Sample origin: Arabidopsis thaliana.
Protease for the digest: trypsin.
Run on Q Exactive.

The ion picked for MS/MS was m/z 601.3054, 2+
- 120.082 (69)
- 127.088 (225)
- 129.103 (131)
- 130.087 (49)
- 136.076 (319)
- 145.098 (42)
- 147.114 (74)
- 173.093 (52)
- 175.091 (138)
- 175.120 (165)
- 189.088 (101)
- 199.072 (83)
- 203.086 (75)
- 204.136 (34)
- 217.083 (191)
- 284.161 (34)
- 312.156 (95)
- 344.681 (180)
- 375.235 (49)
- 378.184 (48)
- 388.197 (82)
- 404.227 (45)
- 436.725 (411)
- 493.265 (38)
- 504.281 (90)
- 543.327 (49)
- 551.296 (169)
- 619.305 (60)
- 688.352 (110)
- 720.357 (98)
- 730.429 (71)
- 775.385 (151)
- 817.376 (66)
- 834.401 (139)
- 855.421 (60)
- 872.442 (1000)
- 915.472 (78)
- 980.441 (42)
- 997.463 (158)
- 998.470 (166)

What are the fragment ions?
175.12 is y(1), 404.23 is y(3), 551.30 is y(4), 688.35 is y(5), 344.68 is y(5)++, 775.39 is y(6), 388.20 is y(6)++, 872.44 is y(7), 436.73 is y(7)++, 493.27 is y(8)++, 217.08 is b(2), 855.42 is y(7)-NH3, 199.07 is b(2)-H2O, 312.16 is b(3)-H2O, 189.09 is a(2), 120.08 is imm(F)

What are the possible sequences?
1) DTIPSHFQTR (prob. 99%)